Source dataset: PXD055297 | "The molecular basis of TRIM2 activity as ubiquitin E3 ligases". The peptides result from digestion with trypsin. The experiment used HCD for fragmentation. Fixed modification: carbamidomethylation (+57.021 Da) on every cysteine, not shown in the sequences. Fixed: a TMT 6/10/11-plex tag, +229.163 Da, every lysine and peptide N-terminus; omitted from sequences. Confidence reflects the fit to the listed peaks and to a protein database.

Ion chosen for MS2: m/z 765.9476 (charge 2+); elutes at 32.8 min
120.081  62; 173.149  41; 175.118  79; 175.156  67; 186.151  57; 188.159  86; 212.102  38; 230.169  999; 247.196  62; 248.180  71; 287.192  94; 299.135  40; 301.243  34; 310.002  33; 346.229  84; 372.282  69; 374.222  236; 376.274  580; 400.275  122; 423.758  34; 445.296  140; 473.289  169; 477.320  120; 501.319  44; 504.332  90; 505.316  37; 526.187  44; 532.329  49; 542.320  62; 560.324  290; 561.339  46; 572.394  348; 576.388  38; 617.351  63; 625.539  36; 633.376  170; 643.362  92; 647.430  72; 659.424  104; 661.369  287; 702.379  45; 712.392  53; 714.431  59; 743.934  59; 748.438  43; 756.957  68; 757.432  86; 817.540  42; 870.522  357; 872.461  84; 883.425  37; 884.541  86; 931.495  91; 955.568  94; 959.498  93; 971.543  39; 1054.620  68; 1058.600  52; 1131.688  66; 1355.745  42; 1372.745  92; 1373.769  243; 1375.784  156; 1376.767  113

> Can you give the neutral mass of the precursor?
Using (m/z − 1.00728) × 2, the mass is 1529.881 Da.

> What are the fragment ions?
230.17 tag ion
376.27 y1
870.52 y6
572.39 y3
560.32 b4
661.37 b5
374.22 b2
633.38 a5
473.29 b3
445.30 a3
659.42 y4
287.19 b1
959.50 b8
643.36 b5-H2O
931.50 a8
757.43 precursor-NH3^2
346.23 a2
872.46 b7
1058.60 y8
532.33 a4
299.14 int. PNS
212.10 int. PN

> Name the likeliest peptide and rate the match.
GSVSTPNSPVK
Chance of being right: 99%

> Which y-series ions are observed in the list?
y1, y3, y4, y6 and y8.

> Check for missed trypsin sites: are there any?
No, none.

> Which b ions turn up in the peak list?
b1, b2, b3, b4, b5, b7 and b8.

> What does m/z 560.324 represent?
You are looking at b4 at m/z 560.324, which corresponds to the first 4 residues (GSVS), charge 1+.